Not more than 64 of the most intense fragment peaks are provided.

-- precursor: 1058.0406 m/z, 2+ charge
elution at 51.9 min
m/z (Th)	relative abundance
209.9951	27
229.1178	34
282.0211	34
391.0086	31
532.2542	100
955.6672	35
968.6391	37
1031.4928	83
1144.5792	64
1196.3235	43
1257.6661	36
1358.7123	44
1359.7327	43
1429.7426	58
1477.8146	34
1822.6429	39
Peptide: AGTDLDLATLIGSIQNPPM[Dioxidation]R
P(correct): 0.35
Runners-up: none in contention
Annotated peaks: int DL = 229.1178, y4 = 532.2542, y9 = 1031.4928, y10 = 1144.5792, y11 = 1257.6661, y12 = 1358.7123, y13 = 1429.7426

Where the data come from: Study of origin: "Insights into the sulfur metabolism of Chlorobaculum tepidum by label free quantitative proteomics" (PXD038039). The origin of the sample is Chlorobaculum tepidum TLS. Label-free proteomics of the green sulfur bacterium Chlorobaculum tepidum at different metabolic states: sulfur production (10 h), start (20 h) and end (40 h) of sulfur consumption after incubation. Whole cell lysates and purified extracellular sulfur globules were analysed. Digest: trypsin. The fragments were produced by HCD.